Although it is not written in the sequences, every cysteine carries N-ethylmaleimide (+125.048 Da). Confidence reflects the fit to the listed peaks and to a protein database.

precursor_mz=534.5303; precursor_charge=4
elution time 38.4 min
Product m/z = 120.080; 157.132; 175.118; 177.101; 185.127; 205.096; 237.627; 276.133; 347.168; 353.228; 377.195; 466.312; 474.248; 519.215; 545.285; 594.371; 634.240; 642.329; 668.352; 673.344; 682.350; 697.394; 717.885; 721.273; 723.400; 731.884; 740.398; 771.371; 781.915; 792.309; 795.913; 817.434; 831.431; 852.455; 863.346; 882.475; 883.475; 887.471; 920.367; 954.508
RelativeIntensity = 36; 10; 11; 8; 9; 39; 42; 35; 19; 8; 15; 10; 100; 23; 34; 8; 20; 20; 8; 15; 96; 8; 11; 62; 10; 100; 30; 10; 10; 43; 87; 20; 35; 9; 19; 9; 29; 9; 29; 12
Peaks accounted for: [(175.118, "y1"), (377.195, "y3"), (474.248, "y4"), (237.627, "y4^2"), (545.285, "y5"), (673.344, "y6"), (642.329, "y11^2"), (771.371, "y13^2"), (353.228, "b3"), (466.312, "b4"), (594.371, "b5"), (852.455, "b7"), (682.350, "b11^2"), (731.884, "b12^2"), (795.913, "b13^2"), (831.431, "b14^2")]
Possible sequences: {"RPVLQEEPREEVQAPMAR": "99%"}
Calculated mass: 2134.0953 Da
Precursor mass error: -1.5 ppm
Backbone bonds with an ion: 10 of 17
Protein: Uncharacterized protein (FGENESH: predicted gene_15.223, A0A0K3CUW2)
Position in protein: 147-164
Observed mass: 2134.092 Da

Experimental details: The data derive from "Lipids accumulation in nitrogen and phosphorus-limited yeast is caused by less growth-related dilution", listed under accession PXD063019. Species in the dataset: Yarrowia lipolytica and Rhodotorula toruloides. Sample details: strain: IFO0880; material: cells; method: label-free data-dependent acquisition, Orbitrap Fusion Lumos. Peptides were generated by digestion with trypsin. The peptide ions were fragmented by HCD.